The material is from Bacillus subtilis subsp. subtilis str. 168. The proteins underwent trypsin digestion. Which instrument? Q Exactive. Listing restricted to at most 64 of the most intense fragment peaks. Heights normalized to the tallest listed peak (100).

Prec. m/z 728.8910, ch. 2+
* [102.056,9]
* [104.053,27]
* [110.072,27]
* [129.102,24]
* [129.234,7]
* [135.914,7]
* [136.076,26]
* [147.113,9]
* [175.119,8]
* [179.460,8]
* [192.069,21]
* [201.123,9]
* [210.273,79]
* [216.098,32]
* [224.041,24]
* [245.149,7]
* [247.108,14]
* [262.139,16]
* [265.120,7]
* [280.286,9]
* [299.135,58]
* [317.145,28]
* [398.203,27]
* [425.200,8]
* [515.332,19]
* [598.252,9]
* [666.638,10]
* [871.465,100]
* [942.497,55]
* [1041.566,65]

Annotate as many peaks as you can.
175.12 (y1), 515.33 (y5), 871.47 (y9), 942.50 (y10), 1041.57 (y11), 216.10 (b2), 317.15 (b3), 299.14 (b3-H2O), 398.20 (b4-H2O), 201.12 (internal-TV)

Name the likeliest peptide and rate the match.
TNTVVAPGSDAGVLR
Confidence: 0.99
Alternatives: n/a

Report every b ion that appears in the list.
b2 and b3.

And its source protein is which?
Phosphoribosylformylglycinamidine synthase subunit PurL (purL, P12042), residues 436 to 450.

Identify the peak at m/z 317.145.
The peak at m/z 317.145 is the ion b3, which here means the first 3 residues (TNT), charge 1+.

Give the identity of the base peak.
It is y9 at m/z 871.465: the last 9 residues (PGSDAGVLR), charge 1+.